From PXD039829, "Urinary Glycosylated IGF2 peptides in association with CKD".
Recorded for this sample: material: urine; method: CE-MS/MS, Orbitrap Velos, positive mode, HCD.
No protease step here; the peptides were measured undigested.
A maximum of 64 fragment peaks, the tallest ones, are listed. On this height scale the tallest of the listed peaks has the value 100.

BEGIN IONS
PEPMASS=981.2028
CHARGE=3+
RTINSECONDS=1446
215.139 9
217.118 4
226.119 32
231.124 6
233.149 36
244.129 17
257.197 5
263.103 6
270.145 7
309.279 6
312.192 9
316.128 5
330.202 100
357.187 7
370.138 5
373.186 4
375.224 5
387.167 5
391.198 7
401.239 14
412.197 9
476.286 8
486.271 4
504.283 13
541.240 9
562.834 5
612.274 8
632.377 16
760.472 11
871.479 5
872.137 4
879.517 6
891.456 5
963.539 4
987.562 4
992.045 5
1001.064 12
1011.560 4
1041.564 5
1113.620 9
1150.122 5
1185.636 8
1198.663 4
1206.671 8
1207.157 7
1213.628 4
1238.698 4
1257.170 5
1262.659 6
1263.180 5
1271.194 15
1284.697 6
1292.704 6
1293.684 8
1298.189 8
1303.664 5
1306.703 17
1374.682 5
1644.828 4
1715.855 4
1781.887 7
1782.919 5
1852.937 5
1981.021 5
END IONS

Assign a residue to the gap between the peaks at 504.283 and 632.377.
The gap is 128.094, which matches lysine (K), residue mass 128.095.

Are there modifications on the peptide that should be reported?
The answer is no.

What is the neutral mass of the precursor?
(m/z − 1.00728) × 3 = 2940.587 Da.

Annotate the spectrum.
y2 = 233.15; y3 = 330.20; y4 = 401.24; b2 = 244.13; b3 = 391.20; b4 = 504.28; b5 = 632.38; b6 = 760.47; b8 = 1011.56; b9(2+) = 562.83; b10 = 1238.70; b16(2+) = 1001.06; b18(2+) = 1113.62; b19(2+) = 1206.67; b20(2+) = 1271.19; b21(2+) = 1306.70; y2-18 = 215.14; y3-18 = 312.19; b2-18 = 226.12; b3-18 = 373.19; b4-18 = 486.27; b7-18 = 879.52; b16-18(2+) = 992.05; b20-17(2+) = 1262.66; b21-17(2+) = 1298.19; a4 = 476.29; internal-KK = 257.20; internal-DF = 263.10; internal-APT = 270.15; internal-WE = 316.13; internal-WEA = 387.17; internal-PQW = 412.20; internal-PQWE = 541.24; internal-PQWEA = 612.27

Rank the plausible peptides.
KDFLKKHNLNPARKYFPQWEAPTL
Assignment confidence: near certain

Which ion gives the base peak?
The ion observed at m/z 330.202 is y3. It represents the last 3 residues (PTL), charge 1+.

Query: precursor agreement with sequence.
Theory gives m/z 981.1994; the error is then +3.5 ppm.

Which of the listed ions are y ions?
y2, y3 and y4.